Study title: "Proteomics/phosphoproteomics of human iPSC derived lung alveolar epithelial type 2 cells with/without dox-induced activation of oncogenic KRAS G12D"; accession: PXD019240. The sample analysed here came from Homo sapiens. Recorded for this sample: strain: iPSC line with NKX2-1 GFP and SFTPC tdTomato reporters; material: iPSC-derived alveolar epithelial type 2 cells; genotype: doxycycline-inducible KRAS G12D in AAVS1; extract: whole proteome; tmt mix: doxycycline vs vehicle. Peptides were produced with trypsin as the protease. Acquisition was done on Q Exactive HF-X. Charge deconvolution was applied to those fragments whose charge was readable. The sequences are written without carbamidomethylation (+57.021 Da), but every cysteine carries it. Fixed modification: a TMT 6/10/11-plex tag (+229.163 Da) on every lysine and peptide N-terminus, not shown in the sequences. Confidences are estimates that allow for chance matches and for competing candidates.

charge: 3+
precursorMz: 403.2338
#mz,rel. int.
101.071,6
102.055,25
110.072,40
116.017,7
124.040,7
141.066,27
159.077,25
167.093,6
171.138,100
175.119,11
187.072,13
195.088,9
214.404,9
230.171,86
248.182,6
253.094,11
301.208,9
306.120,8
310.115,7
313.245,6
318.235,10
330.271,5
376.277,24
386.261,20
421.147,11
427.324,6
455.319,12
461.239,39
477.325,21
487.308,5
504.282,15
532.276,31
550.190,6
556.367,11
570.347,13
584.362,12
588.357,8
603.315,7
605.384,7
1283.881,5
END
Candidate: ACAAQTK (99%)
PTMs: only the fixed ones; Chemical formula: C45[13C]8H92N12[15N]2O15S; Precursor error: -0.1 ppm; Matched intensity: 37%; Bonds covered: 6 of 6; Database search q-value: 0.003; Organism: Homo sapiens; Observed mass: 1206.680 Da; Residues the ladder does not order: none
Annotation: 230.17 (whole tag) | 461.24 (b2) | 532.28 (b3) | 376.28 (y1) | 477.33 (y2) | 504.28 (a3) | 301.21 (b1) | 588.36 (y3-NH3) | 603.32 (b4) | 605.38 (y3) | 101.07 (imm(Q))